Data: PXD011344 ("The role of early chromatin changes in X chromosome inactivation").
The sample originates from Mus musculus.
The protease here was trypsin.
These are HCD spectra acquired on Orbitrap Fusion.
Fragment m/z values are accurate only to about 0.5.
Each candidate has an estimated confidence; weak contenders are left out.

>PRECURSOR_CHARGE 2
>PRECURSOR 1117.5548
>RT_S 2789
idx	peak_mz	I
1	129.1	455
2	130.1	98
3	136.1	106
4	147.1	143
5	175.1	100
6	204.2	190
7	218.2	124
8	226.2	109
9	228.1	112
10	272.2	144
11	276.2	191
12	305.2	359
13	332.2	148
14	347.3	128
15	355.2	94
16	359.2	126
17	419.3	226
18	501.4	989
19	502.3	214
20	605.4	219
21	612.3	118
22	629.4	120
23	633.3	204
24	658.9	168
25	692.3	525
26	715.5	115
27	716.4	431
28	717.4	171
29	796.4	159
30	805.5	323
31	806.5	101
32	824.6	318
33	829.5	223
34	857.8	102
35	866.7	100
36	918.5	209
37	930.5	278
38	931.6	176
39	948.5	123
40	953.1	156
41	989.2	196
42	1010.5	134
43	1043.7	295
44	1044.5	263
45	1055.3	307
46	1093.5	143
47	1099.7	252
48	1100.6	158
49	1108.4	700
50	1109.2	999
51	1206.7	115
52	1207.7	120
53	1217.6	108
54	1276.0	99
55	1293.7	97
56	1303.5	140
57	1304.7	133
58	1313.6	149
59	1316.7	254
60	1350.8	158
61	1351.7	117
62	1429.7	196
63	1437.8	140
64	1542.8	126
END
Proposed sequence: NMIIDRENQCVIISGESGAGK (secure)
Modified residues: none
Formula: C91H156N28O33S2
Calculated monoisotopic mass: 2233.0831 Da
Mass error: +5.3 ppm
Intensity explained: 35%
Cleavages seen: 11 of 20
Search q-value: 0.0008
Neutral mass: 2233.095 Da
Annotated peaks: y1 147.1; y2 204.2; y4 332.2; y5 419.3; y7 605.4; y8 692.3; y9 805.5; y10 918.5; y16++ 824.6; b3 359.2; b10 1217.6; b11 1316.7; b11++ 658.9; b12 1429.7; b13 1542.8; y1-H2O 129.1; b2-H2O 228.1; a2 218.2; a6 715.5; p-H2O++ 1108.4; y9 M+1 806.5